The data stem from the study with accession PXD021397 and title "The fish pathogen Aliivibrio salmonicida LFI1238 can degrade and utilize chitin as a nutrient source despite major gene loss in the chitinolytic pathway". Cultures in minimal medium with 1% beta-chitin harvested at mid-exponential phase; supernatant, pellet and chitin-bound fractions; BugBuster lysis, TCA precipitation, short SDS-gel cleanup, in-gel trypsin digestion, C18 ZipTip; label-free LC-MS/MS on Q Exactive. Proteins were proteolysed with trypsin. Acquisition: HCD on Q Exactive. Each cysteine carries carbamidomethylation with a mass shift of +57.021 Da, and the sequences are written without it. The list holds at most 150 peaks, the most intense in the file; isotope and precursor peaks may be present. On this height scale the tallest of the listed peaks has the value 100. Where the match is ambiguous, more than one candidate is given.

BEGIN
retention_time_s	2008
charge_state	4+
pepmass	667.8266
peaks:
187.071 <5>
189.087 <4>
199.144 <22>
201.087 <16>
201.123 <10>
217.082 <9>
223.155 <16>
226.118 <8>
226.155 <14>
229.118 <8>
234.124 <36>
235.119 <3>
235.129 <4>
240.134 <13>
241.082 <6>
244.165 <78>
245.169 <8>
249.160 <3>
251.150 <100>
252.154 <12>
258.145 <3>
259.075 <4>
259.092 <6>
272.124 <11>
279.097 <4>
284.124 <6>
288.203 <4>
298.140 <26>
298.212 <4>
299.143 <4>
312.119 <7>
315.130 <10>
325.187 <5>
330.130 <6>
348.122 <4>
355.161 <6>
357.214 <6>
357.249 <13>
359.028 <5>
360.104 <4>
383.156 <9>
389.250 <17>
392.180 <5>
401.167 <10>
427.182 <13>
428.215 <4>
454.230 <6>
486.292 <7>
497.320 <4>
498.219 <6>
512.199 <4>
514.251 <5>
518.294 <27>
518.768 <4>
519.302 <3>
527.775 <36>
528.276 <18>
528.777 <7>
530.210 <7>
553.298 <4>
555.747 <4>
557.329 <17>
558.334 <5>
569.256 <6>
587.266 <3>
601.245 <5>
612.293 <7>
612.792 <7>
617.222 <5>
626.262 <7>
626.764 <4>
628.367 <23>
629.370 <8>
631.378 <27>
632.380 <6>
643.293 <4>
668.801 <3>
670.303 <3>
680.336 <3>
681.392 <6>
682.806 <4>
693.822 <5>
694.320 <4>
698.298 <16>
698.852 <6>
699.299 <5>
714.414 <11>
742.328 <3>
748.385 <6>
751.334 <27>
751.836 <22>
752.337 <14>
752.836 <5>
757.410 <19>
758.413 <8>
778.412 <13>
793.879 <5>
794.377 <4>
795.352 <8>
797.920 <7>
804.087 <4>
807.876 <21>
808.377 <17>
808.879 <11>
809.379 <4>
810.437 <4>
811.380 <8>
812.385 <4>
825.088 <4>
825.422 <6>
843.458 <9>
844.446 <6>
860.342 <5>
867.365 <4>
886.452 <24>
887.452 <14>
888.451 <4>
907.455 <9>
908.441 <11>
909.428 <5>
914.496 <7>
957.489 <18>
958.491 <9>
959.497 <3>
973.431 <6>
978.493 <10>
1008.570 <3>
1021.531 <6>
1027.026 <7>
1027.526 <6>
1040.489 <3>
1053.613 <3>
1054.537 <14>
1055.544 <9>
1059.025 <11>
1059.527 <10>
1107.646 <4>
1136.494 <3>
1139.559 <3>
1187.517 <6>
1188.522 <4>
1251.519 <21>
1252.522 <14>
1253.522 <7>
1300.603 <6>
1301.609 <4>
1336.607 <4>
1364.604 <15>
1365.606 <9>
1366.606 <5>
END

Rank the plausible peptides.
IHPGEAM[+15.9949]DKDLYDLPAEEAAEIPK [confident]

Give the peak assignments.
a2 = 223.16, y2-H2O = 226.16, y2 = 244.17, y2 M+1 = 245.17, b2 = 251.15, b2 M+1 = 252.15, internal EAA = 272.12, internal PGE = 284.12, internal PAE = 298.14, internal PAE M+1 = 299.14, internal AEE-H2O = 312.12, internal AEE = 330.13, internal EAM[+15.9949] = 348.12, internal PGEA = 355.16, internal KDL = 357.21, y3 = 357.25, internal DLY = 392.18, internal AEEA = 401.17, internal PAEE = 427.18, y4 = 486.29, internal PAEEA = 498.22, y10-H2O²⁺ = 518.77, y10²⁺ = 527.78, y10²⁺ M+1 = 528.28, y10²⁺ M+2 = 528.78, b10²⁺ = 555.75, y5 = 557.33, y5 M+1 = 558.33, internal PAEEAA = 569.26, b11²⁺ = 612.29, b11²⁺ M+1 = 612.79, internal PGEAM[+15.9949]D = 617.22, y6 = 628.37, y6 M+1 = 629.37, b12²⁺ = 693.82, b12²⁺ M+1 = 694.32, b13-H2O²⁺ = 742.33, b13²⁺ = 751.33, b13²⁺ M+1 = 751.84, b13²⁺ M+2 = 752.34, b13²⁺ M+3 = 752.84, y7 = 757.41, y7 M+1 = 758.41, b14²⁺ = 807.88, b14²⁺ M+1 = 808.38, b14²⁺ M+2 = 808.88, b14²⁺ M+3 = 809.38, b8 = 867.37, y8 = 886.45, y8 M+1 = 887.45, y8 M+2 = 888.45, y9 = 957.49, y9 M+1 = 958.49, y9 M+2 = 959.50, y10 = 1054.54, y10 M+1 = 1055.54
Further peaks fit a co-eluting peptide: VVVEKPQVEVKDEDVAEM[+15.9949]LETLR/4 at m/z 668.60, with b2 = 199.14, y2 = 288.20, b3 = 298.21, y3 = 389.25, y4 = 518.29, y5 = 631.38, y6 = 778.41, y7 = 907.46, y8 = 978.49, b9 = 1008.57, b10 = 1107.65